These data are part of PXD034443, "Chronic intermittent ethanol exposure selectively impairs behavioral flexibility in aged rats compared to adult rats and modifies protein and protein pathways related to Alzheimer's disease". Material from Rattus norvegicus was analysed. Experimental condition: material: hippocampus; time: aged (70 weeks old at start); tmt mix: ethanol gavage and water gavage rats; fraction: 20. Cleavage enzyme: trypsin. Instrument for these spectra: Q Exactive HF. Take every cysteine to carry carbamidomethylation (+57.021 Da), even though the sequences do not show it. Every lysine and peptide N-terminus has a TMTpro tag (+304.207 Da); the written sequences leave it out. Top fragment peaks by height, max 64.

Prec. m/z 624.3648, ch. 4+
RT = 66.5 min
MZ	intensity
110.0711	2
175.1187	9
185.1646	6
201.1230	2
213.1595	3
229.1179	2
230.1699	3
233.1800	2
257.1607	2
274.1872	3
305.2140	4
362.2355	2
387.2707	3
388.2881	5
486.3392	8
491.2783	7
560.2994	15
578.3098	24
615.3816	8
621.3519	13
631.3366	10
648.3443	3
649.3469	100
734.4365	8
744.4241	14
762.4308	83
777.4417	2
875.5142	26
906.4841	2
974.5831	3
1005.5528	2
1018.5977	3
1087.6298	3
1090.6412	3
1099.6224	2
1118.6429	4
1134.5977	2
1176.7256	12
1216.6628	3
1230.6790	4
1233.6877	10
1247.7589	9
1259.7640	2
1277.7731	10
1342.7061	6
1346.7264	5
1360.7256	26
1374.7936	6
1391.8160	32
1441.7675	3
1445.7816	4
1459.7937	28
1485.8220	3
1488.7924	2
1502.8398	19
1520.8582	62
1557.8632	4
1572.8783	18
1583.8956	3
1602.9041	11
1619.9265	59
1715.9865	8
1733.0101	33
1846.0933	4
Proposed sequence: GESAILVENTKEEVIVR [0.99]
Precursor error: +0.1 ppm; Intensity explained: 79%; Bonds covered: 16 of 16; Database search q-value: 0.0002; From protein: Reticulon-4 (Rtn4, Q9JK11); Protein positions: 298-314; Taxon: Rattus norvegicus; Observed mass: 2493.430 Da; Residues the ladder does not order: none
Fragment matches: 175.1187 y1, 185.1646 int LV-28, 201.1230 int VE-28, 213.1595 int LV, 229.1179 int VE, 257.1607 y2-17, 274.1872 y2, 305.2140 whole tag, 362.2355 b1, 387.2707 y3, 486.3392 y4, 491.2783 b2, 560.2994 b3-18, 578.3098 b3, 615.3816 y5, 621.3519 a4, 631.3366 b4-18, 649.3469 b4, 734.4365 a5, 744.4241 y6, 762.4308 b5, 777.4417 int ENTK, 875.5142 b6, 974.5831 b7, 1176.7256 y7, 1259.7640 y8-18, 1277.7731 y8, 1374.7936 y9-17, 1391.8160 y9, 1502.8398 y10-18, 1520.8582 y10, 1602.9041 y11-17, 1619.9265 y11, 1715.9865 y12-17, 1733.0101 y12, 1846.0933 y13